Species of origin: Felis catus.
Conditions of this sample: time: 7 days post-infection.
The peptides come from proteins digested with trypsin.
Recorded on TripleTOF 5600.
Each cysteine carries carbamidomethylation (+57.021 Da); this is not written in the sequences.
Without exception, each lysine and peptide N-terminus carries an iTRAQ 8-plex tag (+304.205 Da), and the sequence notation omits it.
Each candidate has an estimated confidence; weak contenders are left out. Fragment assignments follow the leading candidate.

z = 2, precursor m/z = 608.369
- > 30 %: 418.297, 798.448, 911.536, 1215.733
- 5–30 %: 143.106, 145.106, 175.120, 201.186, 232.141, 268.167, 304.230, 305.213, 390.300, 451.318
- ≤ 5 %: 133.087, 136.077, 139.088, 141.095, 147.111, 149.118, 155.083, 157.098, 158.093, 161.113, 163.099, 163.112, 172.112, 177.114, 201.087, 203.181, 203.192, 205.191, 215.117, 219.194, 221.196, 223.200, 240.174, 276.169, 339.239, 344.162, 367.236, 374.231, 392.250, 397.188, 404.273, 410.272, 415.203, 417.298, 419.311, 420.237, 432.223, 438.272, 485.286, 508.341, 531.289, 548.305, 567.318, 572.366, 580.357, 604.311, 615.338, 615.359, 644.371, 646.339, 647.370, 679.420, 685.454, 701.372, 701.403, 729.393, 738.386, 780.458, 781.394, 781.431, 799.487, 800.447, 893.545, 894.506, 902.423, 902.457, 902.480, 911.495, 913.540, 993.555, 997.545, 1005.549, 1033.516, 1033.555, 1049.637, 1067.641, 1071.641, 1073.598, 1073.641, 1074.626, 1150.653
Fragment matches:
175.120 → y1 +R
232.141 → y2 +G
432.223 → y4 +AE
531.289 → y5 +V
644.371 → y6 +I
701.403 → y7 +G
798.448 → y8 +P
418.297 → b1 +L
572.366 → b3 +PG
685.454 → b4 +I
158.093 → y1-NH3
215.117 → y2-NH3
344.162 → y3-NH3
781.431 → y8-NH3
390.300 → a1
1215.733 → p
155.083 → int(PG)
201.087 → int(AE)
268.167 → int(PGI)
367.236 → int(PGIV)
438.272 → int(PGIVA)
567.318 → int(PGIVAE)
305.213 → whole tag
Likeliest peptide: LPGIVAEGR (confidence 99%)
Formula: C47[13C]7H94N15[15N]O15; Calculated monoisotopic mass: 1214.7290 Da; Bonds covered: 7 of 8; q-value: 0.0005